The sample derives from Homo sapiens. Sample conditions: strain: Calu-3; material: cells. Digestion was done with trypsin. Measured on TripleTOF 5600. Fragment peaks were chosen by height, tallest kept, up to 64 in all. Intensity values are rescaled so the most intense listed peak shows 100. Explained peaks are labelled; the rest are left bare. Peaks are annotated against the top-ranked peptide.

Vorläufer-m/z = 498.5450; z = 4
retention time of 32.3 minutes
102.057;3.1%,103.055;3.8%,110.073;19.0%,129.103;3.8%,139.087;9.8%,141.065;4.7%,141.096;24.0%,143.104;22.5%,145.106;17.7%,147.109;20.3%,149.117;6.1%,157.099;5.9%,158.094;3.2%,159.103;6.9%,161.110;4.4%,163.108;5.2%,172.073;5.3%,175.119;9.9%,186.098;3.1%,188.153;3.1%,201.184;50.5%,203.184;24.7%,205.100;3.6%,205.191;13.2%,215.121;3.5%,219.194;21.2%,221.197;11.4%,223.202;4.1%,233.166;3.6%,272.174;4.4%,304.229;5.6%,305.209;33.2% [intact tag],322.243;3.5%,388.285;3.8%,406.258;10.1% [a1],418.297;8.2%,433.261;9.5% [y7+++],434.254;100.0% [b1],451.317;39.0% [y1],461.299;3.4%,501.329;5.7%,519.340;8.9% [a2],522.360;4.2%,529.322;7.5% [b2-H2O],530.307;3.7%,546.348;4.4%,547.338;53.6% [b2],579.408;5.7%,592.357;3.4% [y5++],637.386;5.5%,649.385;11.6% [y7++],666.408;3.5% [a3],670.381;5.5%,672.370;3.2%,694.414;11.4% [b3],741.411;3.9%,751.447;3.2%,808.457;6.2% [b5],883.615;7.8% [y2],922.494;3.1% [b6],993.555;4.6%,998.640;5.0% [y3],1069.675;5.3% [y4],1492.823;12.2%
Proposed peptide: [iTRAQ8plex]-EIFGGNADK[iTRAQ8plex]K[iTRAQ8plex] [secure, 99%]
Modified residues: an iTRAQ 8-plex tag on the N-terminus, an iTRAQ 8-plex tag on K9 and an iTRAQ 8-plex tag on K10; Molecular formula: C68[13C]21H147N22[15N]3O25; Theoretical neutral mass: 1990.1616 Da; Error: -5.3 ppm; Source protein: Myoferlin (MYOF, Q9NZM1); Order not shown by the fragments: none